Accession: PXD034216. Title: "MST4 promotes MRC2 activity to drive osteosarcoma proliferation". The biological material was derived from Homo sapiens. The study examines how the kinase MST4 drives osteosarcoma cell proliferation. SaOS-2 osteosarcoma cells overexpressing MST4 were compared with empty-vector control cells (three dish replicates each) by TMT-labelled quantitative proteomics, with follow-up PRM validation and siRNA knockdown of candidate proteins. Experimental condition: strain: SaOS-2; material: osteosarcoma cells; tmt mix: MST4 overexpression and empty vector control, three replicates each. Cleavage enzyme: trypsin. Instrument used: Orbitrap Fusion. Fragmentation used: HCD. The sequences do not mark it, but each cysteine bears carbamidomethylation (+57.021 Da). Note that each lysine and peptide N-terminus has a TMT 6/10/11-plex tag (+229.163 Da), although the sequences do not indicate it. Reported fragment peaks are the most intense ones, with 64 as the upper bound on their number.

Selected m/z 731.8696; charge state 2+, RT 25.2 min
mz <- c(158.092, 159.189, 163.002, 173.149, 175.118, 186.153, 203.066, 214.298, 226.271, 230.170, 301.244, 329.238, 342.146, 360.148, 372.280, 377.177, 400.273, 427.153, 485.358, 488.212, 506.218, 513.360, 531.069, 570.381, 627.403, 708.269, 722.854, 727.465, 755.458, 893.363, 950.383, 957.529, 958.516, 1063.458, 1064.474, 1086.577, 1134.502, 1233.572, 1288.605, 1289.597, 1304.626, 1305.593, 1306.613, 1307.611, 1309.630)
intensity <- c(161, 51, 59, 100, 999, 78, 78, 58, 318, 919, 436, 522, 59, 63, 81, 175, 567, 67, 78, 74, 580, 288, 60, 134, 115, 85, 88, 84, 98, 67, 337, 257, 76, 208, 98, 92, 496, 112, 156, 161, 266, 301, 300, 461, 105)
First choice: VAIGGQSDESDR [99%]
Modified residues: only the fixed ones | Precursor mass error: -1.1 ppm | Share of listed intensity explained: 74% | Taxon: Homo sapiens | Order not shown by the fragments: S7-D8, S10-D11
Peaks accounted for: y1-NH3 = 158.092 | y1 = 175.118 | int SD = 203.066 | cleaved tag = 230.170 | a1 = 301.244 | b1 = 329.238 | y3-NH3 = 360.148 | a2 = 372.280 | y3 = 377.177 | b2 = 400.273 | a3 = 485.358 | y4-H2O = 488.212 | y4 = 506.218 | b3 = 513.360 | b4 = 570.381 | b5 = 627.403 | y6 = 708.269 | p-H2O++ = 722.854 | a6 = 727.465 | b6 = 755.458 | y8 = 893.363 | y9 = 950.383 | b8 = 957.529 | y10 = 1063.458 | b9 = 1086.577 | y11 = 1134.502 | b11 = 1288.605 | b11 13C = 1289.597